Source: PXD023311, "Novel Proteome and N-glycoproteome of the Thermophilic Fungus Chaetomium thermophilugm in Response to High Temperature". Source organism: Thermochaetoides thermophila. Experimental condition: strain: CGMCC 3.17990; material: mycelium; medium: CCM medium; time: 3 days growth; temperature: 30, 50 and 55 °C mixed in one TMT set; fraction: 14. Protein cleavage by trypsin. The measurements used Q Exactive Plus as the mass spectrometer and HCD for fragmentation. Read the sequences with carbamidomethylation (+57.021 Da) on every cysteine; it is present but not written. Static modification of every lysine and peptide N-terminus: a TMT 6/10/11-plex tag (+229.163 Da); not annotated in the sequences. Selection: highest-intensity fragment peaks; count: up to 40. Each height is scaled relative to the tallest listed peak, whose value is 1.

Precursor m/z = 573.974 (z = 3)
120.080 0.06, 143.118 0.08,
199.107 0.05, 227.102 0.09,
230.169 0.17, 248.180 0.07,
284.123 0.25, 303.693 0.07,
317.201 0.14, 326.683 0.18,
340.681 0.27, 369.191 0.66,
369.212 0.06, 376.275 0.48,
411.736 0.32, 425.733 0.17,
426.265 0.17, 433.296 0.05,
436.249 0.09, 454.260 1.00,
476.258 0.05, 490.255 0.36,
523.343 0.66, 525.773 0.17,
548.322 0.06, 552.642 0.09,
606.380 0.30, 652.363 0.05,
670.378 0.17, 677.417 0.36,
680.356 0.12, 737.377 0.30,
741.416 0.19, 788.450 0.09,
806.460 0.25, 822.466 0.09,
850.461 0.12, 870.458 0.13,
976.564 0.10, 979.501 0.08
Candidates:
1. SHPEGIEAM(ox)FK (confidence 99%)
Formula: C71[13C]8H124N16[15N]2O22S
Calculated monoisotopic mass: 1718.9067 Da
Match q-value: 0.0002
Protein: Aminopeptidase (CTHT_0067310, G0SGR7)
Location: 787-797
Protein's organism: Chaetomium thermophilum
Order not shown by the fragments: P3-E4
What each peak is:
454.26 b2
369.19 b5 2+
523.34 y2
376.28 y1
677.42 y4-CH4SO
490.26 b7 2+
606.38 y3-CH4SO
737.38 b5
340.68 b4 2+
284.12 int(PEG)
806.46 y5-CH4SO
741.42 y4
426.27 a2
425.73 b6 2+
230.17 whole tag
670.38 y3
525.77 b8 2+
317.20 b1
870.46 y5
850.46 b6
680.36 b4
976.56 y7-CH4SO
552.64 prec-CH4SO 3+
436.25 b2-H2O
822.47 a6
227.10 int(PE)
979.50 b7
120.08 Imm-F
199.11 int(PE-CO)
652.36 a4